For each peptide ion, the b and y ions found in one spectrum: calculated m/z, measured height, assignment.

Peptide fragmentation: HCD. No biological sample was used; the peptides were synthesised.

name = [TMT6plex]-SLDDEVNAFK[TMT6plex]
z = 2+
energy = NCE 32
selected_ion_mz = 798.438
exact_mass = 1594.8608
(317.202) 47.0 [b1]
(376.276) 77.0 [y1]
(430.286) 25.0 [b2]
(523.344) 50.0 [y2]
(545.313) 92.0 [b3]
(594.381) 36.0 [y3]
(660.340) 100.0 [b4]
(708.424) 50.0 [y4]
(807.493) 27.0 [y5]
(888.451) 32.0 [b6]
(936.535) 47.0 [y6]
(1002.494) 33.0 [b7]
(1051.562) 38.0 [y7]
(1073.531) 30.0 [b8]
(1166.589) 17.0 [y8]
(1220.600) 17.0 [b9]
(1279.673) 11.0 [y9]
//

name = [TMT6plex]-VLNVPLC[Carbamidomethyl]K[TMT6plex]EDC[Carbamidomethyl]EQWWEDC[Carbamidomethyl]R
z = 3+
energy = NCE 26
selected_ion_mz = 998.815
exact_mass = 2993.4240
(175.119) 6.0 [y1]
(329.239) 22.0 [b1]
(335.150) 100.0 [y2]
(442.323) 9.0 [b2]
(450.177) 9.0 [y3]
(556.366) 11.0 [b3]
(579.219) 4.0 [y4]
(655.434) 20.0 [b4]
(691.933) 4.0 [b8++]
(756.455) 11.0 [b9++]
(765.298) 5.0 [y5]
(813.968) 50.0 [b10++]
(865.571) 2.0 [b6]
(893.983) 4.0 [b11++]
(951.378) 5.0 [y6]
(958.505) 16.0 [b12++]
(985.422) 2.0 [y12++]
(1022.534) 15.0 [b13++]
(1065.438) 3.0 [y13++]
(1079.436) 4.0 [y7]
(1115.574) 14.0 [b14++]
(1170.506) 34.0 [y15++]
(1208.613) 7.0 [b15++]
(1220.040) 7.0 [y16++]
(1273.135) 13.0 [b16++]
(1277.062) 9.0 [y17++]
(1330.648) 85.0 [b17++]
(1333.604) 23.0 [y18++]
(1368.510) 16.0 [y9]
(1410.663) 6.0 [b18++]
(1483.536) 3.0 [y10]
//

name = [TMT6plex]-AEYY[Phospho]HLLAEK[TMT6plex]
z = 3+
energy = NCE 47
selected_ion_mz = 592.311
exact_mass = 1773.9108
(301.207) 20.0 [b1]
(376.276) 43.0 [y1]
(430.250) 93.0 [b2]
(487.205) 18.0 [b5++]
(505.318) 23.0 [y2]
(576.355) 40.0 [y3]
(593.313) 100.0 [b3]
(689.440) 31.0 [y4]
(802.524) 7.0 [y5]
(836.343) 54.0 [b4]
(973.402) 4.0 [b5]
//